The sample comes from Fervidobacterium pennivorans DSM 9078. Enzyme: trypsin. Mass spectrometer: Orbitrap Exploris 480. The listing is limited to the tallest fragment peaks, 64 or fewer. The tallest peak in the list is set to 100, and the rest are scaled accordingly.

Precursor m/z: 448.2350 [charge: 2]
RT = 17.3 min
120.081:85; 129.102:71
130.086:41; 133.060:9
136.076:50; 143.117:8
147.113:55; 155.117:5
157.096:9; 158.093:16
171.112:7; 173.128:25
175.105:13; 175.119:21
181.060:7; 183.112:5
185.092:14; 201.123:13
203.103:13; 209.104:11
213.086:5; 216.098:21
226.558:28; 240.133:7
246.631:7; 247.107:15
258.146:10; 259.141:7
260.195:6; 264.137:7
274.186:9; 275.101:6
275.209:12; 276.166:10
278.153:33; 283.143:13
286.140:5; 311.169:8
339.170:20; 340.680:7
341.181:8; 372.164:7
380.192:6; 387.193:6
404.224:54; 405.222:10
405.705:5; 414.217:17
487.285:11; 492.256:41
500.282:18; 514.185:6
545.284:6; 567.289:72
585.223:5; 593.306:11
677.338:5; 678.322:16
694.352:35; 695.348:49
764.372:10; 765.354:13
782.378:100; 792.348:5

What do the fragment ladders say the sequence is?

Given a precursor m/z of 448.2350 and a charge of 2+, the neutral mass equals 894.455 Da.

The y series goes from the C-terminus, and its starting value is water plus a proton (19.018):
y1 175.119: +156.101 = R
y2 276.166: +101.047 = T
y ion 404.224: +128.058 = a gap that may be Q, or A + G (this step gives no order)
y ion 567.289: +163.065 = Y
y ion 695.348: +128.059 = Q
y ion 782.378: +87.030 = S
Step from the last y ion to MH+: 113.08 = L/I

Together the steps give LSQY{128.058}TR, with each open stretch written as its mass. Read L as L or I.

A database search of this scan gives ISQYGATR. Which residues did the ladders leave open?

The gap of 128.058 is GA, calculated 128.059.
Calculated mass 894.456 Da; observed 894.455 Da.

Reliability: confident, 99%
Fragment ions: y1 +R = 175.119; y2 +T = 276.166; y4 +GA = 404.224; y5 +Y = 567.289; y6 +Q = 695.348; y7 +S = 782.378; b2 +IS = 201.123; y1-NH3 = 158.093; y2-NH3 = 259.141; y6-H2O = 677.338; y6-NH3 = 678.322; y6-H2O^2+ = 339.170; y7-H2O = 764.372; y7-NH3 = 765.354; b2-H2O = 183.112; b3-H2O = 311.169; a2 = 173.128; int. SQ = 216.098; imm(Y) = 136.076